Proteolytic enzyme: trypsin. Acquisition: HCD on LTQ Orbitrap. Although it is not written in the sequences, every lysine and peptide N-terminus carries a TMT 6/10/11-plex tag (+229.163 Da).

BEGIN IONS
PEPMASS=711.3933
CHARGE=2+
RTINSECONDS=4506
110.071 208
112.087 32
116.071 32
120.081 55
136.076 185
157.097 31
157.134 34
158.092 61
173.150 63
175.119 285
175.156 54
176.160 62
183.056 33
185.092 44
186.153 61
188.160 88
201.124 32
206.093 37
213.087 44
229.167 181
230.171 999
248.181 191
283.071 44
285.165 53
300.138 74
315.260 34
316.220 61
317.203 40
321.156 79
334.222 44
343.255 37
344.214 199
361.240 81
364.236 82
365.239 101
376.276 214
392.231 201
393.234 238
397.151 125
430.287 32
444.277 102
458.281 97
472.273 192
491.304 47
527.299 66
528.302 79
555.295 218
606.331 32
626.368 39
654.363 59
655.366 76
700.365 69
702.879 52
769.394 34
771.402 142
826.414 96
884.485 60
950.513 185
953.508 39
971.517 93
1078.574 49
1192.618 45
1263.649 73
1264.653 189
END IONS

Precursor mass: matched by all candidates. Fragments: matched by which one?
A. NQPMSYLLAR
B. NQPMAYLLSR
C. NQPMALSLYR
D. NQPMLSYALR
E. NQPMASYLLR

Select C (NQPMALSLYR).

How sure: high
Interpreted peaks: 112.09 (immonium R-NH3), 136.08 (immonium Y), 158.09 (y1-NH3), 175.12 (y1), 230.17 (whole tag), 300.14 (internal PMA), 316.22 (a1), 321.16 (y2-NH3), 344.21 (b1), 444.28 (a2), 472.27 (b2), 700.37 (b4), 702.88 (p-NH3 2+), 771.40 (b5), 884.49 (b6), 950.51 (y8), 953.51 (b7-H2O), 971.52 (b7), 1078.57 (y9)